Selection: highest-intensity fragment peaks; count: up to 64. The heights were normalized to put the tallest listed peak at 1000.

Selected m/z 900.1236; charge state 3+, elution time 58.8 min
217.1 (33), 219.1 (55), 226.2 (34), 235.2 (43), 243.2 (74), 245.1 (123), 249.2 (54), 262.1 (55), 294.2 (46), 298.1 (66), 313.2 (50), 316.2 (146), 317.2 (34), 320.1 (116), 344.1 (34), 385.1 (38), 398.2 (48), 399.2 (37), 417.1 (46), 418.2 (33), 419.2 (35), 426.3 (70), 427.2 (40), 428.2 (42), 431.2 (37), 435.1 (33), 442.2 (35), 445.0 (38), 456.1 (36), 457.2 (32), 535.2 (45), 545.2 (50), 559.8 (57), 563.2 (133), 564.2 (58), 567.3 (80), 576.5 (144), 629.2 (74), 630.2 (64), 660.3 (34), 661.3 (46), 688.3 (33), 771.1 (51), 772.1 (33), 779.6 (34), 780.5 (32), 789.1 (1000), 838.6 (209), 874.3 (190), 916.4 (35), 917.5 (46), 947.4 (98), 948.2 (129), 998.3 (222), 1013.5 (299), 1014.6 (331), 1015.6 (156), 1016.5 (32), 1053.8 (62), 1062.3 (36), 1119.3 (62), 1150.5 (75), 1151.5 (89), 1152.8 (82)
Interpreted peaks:
419.2 → y_3
916.4 → y_8
1013.5 → y_9
1150.5 → y_10
947.4 → y_18²⁺
245.1 → b_2
316.2 → b_3
298.1 → b_3-H2O
217.1 → a_2
Rank 1: EDAFNQTFAVPSAGIHPGMVPLLMR [probable, 90%]
Calculated monoisotopic mass: 2697.3407 Da
Precursor mass error: +3.1 ppm
Explained intensity: 16%
Backbone bonds with an ion: 7 of 24
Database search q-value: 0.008
From protein: 2,3-diketo-5-methylthiopentyl-1-phosphate enolase (mtnW, O31666)
Residues: 317-341
Organism: Bacillus subtilis
Neutral mass: 2697.349 Da

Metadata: Taxonomy: Bacillus subtilis subsp. subtilis NCIB 3610 = ATCC 6051 = DSM 10. The proteins were cleaved with trypsin. Ion dissociation was performed by HCD. Fragment masses are of low resolution, good to about 0.5 m/z.